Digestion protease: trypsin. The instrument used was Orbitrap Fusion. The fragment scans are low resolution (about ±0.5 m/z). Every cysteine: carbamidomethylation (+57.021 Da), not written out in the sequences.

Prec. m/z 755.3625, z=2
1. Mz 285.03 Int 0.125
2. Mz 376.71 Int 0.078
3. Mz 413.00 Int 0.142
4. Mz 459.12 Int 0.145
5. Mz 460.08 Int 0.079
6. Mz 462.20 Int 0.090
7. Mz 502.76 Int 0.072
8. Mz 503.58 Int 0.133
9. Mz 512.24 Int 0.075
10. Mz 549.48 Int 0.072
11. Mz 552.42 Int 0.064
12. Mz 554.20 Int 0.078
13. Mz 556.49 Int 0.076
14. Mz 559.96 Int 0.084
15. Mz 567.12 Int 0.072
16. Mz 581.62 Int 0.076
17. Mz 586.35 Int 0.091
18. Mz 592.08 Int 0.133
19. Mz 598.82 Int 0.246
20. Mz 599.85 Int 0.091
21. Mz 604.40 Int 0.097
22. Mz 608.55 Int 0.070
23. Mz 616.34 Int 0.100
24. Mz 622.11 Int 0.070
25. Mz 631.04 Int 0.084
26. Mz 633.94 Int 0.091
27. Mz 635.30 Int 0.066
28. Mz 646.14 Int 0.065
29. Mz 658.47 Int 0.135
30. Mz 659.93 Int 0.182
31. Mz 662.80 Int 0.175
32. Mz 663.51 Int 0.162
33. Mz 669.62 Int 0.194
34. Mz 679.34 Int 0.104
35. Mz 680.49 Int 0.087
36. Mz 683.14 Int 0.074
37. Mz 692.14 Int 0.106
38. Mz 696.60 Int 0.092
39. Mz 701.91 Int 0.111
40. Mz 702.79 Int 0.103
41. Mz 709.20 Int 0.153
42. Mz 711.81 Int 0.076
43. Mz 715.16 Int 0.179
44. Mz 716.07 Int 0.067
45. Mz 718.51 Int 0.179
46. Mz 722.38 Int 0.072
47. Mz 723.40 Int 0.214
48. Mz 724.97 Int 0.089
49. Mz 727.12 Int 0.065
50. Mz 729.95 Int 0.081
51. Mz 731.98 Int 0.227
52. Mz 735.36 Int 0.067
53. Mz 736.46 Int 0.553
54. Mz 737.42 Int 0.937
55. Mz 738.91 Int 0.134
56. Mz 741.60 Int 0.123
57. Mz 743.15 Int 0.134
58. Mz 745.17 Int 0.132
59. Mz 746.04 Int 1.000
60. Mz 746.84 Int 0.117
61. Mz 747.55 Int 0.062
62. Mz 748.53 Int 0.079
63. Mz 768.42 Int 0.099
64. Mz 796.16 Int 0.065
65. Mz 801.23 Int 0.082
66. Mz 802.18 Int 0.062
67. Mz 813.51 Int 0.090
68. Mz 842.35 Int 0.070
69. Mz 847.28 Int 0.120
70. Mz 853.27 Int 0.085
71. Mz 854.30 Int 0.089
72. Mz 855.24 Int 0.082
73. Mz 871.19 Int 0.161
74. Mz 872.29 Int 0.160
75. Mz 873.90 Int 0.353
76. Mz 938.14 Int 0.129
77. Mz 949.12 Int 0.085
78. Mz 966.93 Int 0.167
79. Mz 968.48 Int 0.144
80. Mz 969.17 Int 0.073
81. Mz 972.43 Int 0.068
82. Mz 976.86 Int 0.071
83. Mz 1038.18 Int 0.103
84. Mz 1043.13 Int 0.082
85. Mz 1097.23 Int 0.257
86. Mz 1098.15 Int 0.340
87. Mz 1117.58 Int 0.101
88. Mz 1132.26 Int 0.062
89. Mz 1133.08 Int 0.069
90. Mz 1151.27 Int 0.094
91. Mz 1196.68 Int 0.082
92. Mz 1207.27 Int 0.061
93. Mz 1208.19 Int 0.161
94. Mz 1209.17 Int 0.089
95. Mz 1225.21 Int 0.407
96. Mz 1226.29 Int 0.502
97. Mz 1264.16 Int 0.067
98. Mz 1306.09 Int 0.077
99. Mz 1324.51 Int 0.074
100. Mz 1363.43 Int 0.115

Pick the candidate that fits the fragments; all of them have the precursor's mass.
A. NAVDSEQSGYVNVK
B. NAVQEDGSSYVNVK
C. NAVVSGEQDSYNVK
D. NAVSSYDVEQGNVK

Candidate B: NAVQEDGSSYVNVK. Matches (b and y ions) = 11 for A, 16 for B, 8 for C and 9 for D.

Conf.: very high
Marked peaks:
mz,ion
285.03,b3
413.00,b4
459.12,y4
622.11,y5
662.80,y12(2+)
692.14,y6-NH3
709.20,y6
746.04,precursor-H2O(2+)
796.16,y7
801.23,b8
853.27,y8
871.19,b9-NH3
968.48,y9
1097.23,y10
1132.26,b11-H2O
1207.27,y11-H2O
1225.21,y11
1324.51,y12
1363.43,b13